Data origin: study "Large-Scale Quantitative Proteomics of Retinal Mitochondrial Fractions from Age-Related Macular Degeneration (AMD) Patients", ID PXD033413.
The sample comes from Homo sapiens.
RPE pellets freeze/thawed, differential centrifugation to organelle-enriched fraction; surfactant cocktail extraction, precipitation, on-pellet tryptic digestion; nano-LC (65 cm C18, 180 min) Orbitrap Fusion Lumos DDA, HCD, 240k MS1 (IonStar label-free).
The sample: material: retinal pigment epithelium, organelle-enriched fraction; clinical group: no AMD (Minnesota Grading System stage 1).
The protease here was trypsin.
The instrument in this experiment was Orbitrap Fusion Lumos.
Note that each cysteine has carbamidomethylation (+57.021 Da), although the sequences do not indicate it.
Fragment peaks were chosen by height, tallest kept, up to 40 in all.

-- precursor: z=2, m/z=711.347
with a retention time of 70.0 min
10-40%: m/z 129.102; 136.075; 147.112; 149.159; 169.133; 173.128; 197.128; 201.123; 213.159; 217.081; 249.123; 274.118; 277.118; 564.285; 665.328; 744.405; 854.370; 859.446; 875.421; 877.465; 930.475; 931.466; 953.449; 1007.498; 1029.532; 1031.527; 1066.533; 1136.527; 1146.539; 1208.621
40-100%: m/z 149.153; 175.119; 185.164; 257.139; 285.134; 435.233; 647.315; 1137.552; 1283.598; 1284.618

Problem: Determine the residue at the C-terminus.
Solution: K = lysine.

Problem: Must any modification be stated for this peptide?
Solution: No modification to report.

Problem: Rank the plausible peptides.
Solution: HFMELVTCGLSK
Posterior probability: 99%

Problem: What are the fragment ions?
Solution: y_1-H2O at 129.102, y_1 at 147.112, a_2 at 257.139, b_2 at 285.134, y_5 at 564.285, y_6-H2O at 647.315, y_6 at 665.328, y_8 at 877.465, y_10 at 1137.552, y_11 at 1284.618